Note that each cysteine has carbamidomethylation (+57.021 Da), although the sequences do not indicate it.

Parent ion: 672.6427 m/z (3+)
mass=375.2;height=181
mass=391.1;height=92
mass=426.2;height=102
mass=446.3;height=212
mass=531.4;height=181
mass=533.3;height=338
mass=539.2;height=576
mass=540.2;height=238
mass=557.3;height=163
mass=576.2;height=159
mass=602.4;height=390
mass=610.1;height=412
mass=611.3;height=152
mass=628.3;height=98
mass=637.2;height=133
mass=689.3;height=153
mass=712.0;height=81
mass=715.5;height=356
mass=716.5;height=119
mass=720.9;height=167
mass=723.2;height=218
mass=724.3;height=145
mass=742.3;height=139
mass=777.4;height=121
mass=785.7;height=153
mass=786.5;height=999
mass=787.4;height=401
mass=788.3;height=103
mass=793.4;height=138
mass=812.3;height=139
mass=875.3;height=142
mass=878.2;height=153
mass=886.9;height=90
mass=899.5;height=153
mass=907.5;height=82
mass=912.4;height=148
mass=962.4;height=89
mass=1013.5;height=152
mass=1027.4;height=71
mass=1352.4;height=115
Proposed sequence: NEFGQLGESFNEMSASLR
Chance of being right: 99%
Alternatives: none
Modifications: none
Chemical formula: C85H130N24O31S
Calculated mass: 2014.9055 Da
Species: Bacillus subtilis
Measured neutral mass: 2014.906 Da
Stretches of unproven order: N1-E2, G4-Q5, G7-E8, S16-R18
Assignments: 375.2 is y3; 391.1 is b3; 446.3 is y4; 533.3 is y5; 576.2 is b5; 689.3 is b6; 712.0 is y13-H2O++; 720.9 is y13++; 742.3 is b13++; 785.7 is b14++; 793.4 is y7; 812.3 is b15-H2O++; 875.3 is b8; 886.9 is y16++; 907.5 is y8; 912.4 is b17-H2O++; 962.4 is b9; 1352.4 is b12

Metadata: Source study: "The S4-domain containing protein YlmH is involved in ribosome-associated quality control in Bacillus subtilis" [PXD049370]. This sample is of Bacillus subtilis subsp. subtilis str. 168 origin. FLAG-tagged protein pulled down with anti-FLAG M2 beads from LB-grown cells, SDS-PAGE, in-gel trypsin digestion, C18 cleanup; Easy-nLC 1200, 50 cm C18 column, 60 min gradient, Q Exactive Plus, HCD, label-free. Sample conditions: strain: 168; material: cells; medium: LB; extract: anti-FLAG affinity pull-down, in-gel tryptic digest. Peptides were produced with trypsin as the protease. Spectra from Q Exactive Plus. The fragment scans are low resolution (about ±0.5 m/z).